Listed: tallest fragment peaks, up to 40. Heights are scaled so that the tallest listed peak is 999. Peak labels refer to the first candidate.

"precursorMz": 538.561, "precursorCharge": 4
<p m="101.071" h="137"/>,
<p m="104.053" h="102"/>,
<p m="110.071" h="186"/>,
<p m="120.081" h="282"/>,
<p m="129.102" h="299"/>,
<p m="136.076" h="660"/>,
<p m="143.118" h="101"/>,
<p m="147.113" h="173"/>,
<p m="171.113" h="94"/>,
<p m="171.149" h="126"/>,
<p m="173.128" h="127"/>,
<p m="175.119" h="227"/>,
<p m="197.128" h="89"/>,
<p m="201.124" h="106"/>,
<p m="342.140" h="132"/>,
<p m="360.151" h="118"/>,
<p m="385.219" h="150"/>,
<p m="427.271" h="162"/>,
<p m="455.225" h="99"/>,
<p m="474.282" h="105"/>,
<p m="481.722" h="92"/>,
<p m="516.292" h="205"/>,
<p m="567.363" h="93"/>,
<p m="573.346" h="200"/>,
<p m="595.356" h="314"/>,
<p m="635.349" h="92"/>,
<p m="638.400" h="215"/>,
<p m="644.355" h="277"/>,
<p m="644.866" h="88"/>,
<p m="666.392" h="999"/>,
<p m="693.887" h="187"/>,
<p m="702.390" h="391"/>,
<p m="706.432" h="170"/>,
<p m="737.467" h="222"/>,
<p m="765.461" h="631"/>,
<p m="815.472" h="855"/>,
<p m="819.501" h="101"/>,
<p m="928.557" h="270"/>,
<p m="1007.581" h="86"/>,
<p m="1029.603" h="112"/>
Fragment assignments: 666.39 = b6, 815.47 = y7, 765.46 = b7, 702.39 = y6, 595.36 = b5, 644.36 = y12++, 928.56 = y8, 175.12 = y1, 737.47 = a7, 638.40 = a6, 573.35 = y5, 693.89 = y13++, 385.22 = b3, 360.15 = GSNT internal, 1029.60 = y9, 474.28 = y4, 143.12 = AV-CO internal, 171.11 = AV internal, 567.36 = a5, 635.35 = y12-H2O++
Hits:
- DRLPLAVVGSNTIIEVNGKR, 0.99
Monoisotopic mass: 2150.2172 Da
Protein: Septin-7 (Septin7, O55131)
Protein positions: 241-260
Species: Mus musculus
Residues whose order the peaks leave open: D1-L3, P4-L5, G9-N11, N17-K19

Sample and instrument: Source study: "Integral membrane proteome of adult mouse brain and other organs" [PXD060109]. Sample: Mus musculus. Sample conditions: genotype: wild type; material: forebrain; extract: integral membrane fraction (carbonate-extracted); time: adult. Digest: trypsin.